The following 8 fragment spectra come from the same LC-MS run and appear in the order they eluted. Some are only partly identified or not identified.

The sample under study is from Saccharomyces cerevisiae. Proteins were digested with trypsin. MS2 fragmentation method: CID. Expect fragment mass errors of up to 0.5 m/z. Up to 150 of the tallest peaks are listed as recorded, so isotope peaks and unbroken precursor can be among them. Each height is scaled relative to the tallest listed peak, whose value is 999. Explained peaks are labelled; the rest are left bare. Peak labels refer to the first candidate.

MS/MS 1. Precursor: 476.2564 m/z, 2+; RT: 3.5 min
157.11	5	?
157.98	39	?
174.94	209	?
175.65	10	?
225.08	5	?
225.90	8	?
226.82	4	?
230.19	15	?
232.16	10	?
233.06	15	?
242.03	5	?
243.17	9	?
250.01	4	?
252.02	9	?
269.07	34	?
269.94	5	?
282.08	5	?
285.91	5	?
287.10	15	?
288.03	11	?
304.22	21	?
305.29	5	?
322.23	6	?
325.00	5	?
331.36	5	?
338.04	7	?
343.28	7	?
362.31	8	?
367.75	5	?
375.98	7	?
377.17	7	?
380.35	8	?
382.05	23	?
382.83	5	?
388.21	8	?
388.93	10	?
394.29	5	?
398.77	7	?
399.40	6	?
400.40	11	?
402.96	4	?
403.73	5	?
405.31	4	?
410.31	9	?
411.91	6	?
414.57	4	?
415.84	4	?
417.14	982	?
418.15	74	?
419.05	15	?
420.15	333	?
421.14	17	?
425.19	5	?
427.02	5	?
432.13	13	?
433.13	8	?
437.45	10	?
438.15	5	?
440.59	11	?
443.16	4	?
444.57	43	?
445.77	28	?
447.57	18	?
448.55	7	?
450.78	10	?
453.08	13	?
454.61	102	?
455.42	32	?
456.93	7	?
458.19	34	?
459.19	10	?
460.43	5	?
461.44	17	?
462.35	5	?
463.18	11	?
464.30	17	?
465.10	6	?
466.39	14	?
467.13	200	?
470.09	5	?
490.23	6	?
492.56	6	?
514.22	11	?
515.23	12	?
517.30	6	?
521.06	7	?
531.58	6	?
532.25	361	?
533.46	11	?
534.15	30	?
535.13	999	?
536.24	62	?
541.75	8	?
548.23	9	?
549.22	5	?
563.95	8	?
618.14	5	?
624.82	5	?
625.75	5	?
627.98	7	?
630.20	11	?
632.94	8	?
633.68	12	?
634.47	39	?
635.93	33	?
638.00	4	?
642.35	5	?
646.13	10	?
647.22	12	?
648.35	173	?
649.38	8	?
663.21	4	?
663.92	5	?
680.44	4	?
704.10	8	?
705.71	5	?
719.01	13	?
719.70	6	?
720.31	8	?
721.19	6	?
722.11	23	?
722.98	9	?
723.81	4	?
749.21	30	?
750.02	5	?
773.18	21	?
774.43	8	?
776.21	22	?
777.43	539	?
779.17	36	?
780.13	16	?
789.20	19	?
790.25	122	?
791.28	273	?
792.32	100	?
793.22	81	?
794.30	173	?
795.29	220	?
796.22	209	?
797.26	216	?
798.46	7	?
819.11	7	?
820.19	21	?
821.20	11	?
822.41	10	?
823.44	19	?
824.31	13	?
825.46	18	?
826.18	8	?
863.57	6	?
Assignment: not identified

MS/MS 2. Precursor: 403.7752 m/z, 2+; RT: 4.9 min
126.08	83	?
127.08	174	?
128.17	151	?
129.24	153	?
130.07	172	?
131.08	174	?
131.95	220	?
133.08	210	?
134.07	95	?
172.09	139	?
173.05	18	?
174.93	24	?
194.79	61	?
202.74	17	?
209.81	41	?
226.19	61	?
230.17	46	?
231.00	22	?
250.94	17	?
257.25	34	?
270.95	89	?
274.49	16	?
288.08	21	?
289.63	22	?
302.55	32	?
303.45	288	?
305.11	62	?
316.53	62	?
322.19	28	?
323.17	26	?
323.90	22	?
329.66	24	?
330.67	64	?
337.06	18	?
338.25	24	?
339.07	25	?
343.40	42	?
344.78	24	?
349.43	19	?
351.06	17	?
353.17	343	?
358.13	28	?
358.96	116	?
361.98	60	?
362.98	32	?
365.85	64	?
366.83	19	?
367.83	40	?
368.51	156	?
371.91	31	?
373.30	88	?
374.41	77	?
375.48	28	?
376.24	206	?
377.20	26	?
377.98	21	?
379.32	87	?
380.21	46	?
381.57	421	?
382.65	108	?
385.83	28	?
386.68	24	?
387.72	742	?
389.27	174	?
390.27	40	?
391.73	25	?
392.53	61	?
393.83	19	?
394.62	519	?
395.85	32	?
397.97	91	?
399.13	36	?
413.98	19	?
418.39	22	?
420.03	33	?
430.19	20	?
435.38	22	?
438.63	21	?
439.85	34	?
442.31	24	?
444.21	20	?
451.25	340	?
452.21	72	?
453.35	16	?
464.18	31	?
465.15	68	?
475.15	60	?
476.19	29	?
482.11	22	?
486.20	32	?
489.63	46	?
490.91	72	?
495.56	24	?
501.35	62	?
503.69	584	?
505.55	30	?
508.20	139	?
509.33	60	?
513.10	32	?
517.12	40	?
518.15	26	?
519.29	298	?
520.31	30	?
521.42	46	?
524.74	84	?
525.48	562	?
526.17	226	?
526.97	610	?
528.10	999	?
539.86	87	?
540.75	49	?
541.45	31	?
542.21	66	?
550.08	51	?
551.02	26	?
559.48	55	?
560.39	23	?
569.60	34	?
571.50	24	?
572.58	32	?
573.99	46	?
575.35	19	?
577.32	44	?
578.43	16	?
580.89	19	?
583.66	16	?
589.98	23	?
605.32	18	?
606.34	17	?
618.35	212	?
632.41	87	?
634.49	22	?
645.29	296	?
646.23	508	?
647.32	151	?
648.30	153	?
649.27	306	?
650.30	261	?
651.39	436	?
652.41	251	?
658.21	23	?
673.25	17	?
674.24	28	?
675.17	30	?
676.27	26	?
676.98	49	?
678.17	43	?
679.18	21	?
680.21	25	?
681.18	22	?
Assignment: no confident match

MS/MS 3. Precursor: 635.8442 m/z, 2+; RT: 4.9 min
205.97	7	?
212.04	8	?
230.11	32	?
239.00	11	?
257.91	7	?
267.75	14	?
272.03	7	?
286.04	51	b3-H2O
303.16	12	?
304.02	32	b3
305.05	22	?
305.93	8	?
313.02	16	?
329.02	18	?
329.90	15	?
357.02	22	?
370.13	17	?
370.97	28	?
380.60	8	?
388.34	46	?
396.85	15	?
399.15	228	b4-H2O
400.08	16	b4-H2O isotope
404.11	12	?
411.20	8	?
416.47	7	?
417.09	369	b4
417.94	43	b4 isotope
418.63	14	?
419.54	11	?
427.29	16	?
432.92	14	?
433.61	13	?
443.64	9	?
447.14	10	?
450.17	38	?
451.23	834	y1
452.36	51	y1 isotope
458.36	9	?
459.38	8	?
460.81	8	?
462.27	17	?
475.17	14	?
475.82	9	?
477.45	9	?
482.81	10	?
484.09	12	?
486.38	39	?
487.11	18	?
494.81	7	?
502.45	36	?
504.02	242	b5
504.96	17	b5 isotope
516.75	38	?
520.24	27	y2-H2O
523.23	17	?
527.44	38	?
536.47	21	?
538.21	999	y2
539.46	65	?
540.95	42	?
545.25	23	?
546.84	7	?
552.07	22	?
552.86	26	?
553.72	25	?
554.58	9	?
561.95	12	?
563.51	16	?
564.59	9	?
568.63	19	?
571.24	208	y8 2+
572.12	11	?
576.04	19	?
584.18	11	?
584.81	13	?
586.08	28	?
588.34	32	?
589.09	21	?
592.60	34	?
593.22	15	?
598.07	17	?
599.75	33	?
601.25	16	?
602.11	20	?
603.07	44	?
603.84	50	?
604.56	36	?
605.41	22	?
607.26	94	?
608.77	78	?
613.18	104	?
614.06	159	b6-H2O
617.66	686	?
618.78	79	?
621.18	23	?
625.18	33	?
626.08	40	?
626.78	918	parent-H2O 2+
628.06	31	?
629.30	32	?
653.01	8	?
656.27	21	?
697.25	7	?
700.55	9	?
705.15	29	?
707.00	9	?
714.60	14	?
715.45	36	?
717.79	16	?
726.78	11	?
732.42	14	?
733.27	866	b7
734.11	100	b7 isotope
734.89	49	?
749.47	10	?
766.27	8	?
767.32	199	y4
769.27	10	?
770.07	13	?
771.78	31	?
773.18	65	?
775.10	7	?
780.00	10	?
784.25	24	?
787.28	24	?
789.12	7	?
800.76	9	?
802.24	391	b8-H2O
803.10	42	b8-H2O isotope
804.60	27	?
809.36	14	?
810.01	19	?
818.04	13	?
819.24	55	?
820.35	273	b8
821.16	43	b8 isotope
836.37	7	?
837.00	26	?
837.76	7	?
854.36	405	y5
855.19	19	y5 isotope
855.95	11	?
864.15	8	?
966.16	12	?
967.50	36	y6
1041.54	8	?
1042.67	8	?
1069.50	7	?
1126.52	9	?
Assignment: (ac)-SSSLSQTSK(itraq8), probability 0.90
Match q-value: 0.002

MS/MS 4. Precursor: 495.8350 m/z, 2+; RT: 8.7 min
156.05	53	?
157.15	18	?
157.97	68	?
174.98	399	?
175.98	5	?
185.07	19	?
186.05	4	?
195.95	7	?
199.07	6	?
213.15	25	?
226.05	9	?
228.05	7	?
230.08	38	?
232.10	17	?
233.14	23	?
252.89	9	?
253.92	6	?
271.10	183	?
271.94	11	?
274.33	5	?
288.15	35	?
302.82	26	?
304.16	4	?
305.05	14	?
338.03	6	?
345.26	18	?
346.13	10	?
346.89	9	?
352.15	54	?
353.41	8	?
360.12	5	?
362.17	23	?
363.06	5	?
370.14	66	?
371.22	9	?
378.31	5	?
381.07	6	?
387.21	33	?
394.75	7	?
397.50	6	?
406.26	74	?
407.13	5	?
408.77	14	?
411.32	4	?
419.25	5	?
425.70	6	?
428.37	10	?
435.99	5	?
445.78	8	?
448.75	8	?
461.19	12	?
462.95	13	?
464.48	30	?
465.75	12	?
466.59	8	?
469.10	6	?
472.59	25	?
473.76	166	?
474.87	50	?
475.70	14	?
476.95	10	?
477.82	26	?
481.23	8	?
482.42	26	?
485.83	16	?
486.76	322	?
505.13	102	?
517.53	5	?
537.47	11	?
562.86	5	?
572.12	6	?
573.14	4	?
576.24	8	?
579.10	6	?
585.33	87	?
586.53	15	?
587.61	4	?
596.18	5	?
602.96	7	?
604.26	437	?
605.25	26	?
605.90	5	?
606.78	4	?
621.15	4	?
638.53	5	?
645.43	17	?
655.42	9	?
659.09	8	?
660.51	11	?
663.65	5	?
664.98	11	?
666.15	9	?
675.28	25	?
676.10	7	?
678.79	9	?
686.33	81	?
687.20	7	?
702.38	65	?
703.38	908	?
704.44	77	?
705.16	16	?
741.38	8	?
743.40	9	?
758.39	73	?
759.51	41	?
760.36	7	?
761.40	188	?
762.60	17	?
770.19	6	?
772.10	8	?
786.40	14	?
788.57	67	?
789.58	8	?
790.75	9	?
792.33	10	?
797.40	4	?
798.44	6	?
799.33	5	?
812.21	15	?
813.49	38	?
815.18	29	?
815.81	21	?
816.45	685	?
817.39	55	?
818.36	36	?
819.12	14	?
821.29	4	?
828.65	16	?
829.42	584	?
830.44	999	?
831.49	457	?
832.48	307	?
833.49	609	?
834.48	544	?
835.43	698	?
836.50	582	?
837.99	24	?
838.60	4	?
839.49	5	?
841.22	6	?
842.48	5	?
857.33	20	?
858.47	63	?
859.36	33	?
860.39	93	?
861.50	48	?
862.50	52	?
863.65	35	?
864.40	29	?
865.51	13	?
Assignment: unknown

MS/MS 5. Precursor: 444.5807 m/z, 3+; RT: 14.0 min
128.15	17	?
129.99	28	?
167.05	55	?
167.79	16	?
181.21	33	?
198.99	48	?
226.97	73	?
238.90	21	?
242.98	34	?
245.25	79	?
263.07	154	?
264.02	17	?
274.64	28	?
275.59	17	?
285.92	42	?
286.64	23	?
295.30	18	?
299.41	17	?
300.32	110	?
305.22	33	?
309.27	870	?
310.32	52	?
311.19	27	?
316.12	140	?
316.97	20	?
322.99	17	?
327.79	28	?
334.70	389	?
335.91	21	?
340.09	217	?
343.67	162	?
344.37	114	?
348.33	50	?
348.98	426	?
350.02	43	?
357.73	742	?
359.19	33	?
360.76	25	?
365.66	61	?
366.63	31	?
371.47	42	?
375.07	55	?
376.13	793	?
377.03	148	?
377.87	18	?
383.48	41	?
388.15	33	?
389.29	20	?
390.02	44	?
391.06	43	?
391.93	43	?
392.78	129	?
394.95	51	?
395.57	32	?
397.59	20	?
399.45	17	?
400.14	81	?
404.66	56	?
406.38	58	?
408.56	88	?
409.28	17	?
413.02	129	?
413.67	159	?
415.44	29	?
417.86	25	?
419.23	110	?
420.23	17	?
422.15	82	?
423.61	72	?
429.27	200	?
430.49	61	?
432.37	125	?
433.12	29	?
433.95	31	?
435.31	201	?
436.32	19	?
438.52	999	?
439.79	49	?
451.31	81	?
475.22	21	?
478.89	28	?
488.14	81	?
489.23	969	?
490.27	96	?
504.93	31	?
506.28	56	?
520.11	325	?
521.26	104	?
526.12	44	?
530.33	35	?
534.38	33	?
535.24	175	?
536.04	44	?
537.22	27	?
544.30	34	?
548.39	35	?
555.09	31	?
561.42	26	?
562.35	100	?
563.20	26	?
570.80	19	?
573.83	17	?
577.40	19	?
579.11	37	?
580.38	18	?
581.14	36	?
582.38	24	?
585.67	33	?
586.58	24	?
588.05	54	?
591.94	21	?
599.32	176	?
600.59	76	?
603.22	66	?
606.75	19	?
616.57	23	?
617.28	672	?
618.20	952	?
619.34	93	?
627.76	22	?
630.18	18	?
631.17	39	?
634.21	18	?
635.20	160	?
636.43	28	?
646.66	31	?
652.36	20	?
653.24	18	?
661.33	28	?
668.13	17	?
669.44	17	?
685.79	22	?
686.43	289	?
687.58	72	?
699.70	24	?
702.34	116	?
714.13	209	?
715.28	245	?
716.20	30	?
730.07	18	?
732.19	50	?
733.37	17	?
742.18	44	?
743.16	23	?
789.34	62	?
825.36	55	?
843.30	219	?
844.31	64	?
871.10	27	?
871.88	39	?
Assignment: no reliable match

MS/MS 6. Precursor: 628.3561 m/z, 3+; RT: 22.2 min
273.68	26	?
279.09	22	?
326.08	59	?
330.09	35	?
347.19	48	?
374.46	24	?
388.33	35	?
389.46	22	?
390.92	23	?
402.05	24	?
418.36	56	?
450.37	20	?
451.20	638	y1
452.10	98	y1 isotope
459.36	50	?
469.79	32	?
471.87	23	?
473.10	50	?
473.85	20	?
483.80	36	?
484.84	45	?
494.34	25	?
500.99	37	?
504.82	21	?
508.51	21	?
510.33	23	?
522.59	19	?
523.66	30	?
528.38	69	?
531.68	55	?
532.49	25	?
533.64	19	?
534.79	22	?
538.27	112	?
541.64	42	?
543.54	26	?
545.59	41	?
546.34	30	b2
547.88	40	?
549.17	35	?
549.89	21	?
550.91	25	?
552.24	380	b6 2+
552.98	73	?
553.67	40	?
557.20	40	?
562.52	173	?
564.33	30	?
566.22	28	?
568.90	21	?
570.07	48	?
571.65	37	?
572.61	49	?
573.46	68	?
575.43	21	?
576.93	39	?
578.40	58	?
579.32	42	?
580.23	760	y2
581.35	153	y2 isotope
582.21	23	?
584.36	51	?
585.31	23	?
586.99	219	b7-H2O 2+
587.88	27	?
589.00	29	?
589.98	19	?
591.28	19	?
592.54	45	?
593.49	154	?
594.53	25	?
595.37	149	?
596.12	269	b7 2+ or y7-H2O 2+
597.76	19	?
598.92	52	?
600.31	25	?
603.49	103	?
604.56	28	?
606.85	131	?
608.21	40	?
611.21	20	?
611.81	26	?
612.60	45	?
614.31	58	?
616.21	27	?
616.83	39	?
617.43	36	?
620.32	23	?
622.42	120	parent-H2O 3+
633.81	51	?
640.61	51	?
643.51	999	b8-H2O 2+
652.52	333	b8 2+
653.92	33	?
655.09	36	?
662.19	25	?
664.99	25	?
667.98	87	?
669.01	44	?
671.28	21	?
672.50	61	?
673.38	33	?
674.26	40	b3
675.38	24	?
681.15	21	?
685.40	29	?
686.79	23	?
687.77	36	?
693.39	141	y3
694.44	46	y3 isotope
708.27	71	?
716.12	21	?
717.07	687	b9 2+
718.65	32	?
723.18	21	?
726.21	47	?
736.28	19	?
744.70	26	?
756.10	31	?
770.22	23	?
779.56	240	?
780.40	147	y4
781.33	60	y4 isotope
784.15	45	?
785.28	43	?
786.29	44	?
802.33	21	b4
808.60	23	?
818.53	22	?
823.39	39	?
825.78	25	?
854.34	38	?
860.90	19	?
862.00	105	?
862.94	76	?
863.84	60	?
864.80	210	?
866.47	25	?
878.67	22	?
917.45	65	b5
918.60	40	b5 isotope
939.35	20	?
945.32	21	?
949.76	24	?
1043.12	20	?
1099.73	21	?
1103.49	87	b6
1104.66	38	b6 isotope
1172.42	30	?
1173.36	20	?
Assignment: (itraq8)-LQQQDWSLEK(itraq8), probability 0.99
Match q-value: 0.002

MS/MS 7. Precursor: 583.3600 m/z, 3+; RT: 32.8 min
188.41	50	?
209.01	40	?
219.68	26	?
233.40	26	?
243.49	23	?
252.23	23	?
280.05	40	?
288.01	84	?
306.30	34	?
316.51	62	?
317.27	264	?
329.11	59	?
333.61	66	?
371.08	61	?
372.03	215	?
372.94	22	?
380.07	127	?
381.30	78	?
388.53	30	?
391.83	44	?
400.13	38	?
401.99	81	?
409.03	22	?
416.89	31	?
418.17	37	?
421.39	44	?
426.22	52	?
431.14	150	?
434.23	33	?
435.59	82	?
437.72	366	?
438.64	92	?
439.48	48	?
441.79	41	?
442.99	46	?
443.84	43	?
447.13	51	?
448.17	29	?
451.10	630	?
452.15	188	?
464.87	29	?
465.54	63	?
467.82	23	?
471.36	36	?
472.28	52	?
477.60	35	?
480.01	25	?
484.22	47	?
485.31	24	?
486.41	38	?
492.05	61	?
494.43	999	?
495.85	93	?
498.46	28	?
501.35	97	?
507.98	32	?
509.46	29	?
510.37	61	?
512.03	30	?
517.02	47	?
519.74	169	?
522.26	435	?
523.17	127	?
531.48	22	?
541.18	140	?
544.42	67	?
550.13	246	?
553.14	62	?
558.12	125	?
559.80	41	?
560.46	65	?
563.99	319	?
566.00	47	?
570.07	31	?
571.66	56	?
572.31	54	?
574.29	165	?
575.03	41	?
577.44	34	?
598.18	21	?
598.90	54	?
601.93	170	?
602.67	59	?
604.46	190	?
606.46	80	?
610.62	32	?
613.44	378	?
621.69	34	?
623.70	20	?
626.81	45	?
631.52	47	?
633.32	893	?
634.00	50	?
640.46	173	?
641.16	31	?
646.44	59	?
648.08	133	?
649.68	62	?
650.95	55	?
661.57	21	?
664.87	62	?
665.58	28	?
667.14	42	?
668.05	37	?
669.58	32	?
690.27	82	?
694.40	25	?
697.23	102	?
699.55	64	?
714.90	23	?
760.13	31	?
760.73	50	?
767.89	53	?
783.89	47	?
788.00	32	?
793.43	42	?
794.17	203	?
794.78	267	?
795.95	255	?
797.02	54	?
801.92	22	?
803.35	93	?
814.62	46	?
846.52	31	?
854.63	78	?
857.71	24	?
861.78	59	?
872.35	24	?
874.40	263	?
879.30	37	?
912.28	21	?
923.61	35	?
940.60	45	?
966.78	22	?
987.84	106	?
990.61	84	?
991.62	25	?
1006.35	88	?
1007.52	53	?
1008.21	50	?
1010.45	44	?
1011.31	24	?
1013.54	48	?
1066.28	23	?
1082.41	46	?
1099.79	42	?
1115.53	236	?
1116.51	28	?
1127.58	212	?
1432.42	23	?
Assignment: unidentified

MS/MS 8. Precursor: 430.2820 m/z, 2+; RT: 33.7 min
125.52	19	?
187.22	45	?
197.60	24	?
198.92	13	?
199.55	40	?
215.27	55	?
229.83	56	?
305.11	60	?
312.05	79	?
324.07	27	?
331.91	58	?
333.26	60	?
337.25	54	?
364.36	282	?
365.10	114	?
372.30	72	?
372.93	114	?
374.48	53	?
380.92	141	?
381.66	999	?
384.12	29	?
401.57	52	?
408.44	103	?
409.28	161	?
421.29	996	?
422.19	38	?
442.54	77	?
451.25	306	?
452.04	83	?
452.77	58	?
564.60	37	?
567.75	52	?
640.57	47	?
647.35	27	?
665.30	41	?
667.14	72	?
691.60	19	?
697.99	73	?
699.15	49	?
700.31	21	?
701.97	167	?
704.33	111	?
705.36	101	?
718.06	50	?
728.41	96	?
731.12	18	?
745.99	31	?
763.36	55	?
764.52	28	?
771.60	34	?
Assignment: not identified